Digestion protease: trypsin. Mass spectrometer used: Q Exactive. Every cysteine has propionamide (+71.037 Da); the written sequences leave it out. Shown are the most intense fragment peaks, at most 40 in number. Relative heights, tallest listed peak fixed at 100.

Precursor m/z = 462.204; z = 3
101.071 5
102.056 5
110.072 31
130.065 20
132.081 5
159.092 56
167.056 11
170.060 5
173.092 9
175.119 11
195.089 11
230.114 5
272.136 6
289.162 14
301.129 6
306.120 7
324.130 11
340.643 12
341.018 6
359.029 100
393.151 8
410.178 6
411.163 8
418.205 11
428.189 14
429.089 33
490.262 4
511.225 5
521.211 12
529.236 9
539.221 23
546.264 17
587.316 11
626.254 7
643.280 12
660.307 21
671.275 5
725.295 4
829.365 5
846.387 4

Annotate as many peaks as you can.
- y1, 175.119
- y2, 289.162
- y3, 418.205
- y4, 546.264
- y5, 660.307
- y6, 846.387
- b2, 195.089
- b3, 324.130
- b4, 411.163
- b5, 539.221
- b6, 725.295
- y2-NH3, 272.136
- y4-NH3, 529.236
- y5-NH3, 643.280
- y6-NH3, 829.365
- b3-H2O, 306.120
- b4-H2O, 393.151
- b5-H2O, 521.211
- a5, 511.225
- internal WN, 301.129
- imm. Q, 101.071
- imm. E, 102.056
- imm. H, 110.072
- imm. W, 159.092

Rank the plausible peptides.
HGESQWNQENR (0.99)

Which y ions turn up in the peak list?
y1, y2, y3, y4, y5 and y6.

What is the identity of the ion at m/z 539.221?
The signal at m/z 539.221 corresponds to b5, namely the first 5 residues (HGESQ), charge 1+.